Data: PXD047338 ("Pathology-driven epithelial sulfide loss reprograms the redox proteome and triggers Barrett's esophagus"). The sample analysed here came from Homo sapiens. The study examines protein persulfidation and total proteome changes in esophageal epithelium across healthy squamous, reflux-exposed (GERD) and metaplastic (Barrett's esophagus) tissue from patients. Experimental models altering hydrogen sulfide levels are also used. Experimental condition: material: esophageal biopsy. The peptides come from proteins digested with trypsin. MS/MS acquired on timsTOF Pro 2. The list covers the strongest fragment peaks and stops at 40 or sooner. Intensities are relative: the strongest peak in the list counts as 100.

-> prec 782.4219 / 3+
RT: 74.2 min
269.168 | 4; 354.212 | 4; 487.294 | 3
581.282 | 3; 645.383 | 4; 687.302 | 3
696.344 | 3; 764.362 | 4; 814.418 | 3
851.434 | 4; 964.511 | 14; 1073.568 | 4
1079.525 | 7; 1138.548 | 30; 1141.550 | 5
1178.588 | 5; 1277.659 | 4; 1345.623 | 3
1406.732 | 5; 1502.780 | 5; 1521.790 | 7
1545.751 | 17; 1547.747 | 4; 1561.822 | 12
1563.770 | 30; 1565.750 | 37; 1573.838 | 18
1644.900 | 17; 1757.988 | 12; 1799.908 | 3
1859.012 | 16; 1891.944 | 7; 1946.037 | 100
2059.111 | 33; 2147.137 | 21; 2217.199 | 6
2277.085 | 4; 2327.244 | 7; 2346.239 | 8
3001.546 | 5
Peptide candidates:
1. AGASISTLAGLSLKEGEDQKEIK (0.90)
Mods: none
Molecular formula: C100H173N27O37
Theoretical neutral mass: 2344.2486 Da
Precursor error: -2.0 ppm
Intensity explained: 47%
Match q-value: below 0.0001
Protein: Dynactin subunit 4 (DCTN4, Q9UJW0)
Position in protein: 193-215
Organism: Homo sapiens
Measured neutral mass: 2344.244 Da
Order not shown by the fragments: A1-G2, G10-D18, Q19-K23
Peaks accounted for:
* 645.38 = y5
* 1573.84 = y14
* 1644.90 = y15
* 1757.99 = y16
* 1859.01 = y17
* 1946.04 = y18
* 2059.11 = y19
* 1073.57 = y20²⁺
* 2217.20 = y21
* 814.42 = y15-NH3²⁺
* 964.51 = y18-H2O²⁺